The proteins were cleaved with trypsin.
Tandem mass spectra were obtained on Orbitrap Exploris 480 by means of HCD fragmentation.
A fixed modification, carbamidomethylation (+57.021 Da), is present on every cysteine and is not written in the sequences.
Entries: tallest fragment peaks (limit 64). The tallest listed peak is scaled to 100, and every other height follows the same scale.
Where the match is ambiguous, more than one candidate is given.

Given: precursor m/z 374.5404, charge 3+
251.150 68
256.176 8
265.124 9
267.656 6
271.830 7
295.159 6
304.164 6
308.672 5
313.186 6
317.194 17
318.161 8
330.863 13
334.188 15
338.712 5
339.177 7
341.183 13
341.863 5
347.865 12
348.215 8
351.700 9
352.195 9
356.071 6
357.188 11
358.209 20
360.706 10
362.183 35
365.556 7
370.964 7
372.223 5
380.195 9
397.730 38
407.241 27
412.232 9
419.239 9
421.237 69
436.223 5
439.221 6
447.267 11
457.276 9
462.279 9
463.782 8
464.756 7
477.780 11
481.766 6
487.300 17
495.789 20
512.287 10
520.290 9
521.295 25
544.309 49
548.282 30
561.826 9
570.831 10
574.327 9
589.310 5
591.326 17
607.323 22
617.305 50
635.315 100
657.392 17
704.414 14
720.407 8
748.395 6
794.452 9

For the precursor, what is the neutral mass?
Neutral mass: 1120.599 Da; formula: (m/z − 1.00728) × 3.

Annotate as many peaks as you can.
y_3 317.194, y_5 487.300, y_6 574.327, y_7²⁺ 352.195, b_2 256.176, b_3 419.239, b_4 548.282, b_5 635.315, b_5²⁺ 318.161, b_6 748.395, y_4-NH3 357.188, b_5-H2O 617.305, a_4 520.290, a_5 607.323, a_6 720.407, LGAA internal 313.186

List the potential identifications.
{"VRYESLGAAR": 0.99}
Likely co-fragmented peptide: HLEKPVHISVNPK, 4+, precursor 375.22. Ions: b_2 251.150, y_3 358.209, b_3 380.195, y_4 457.276, y_5 544.309, y_6 657.392, y_7 794.452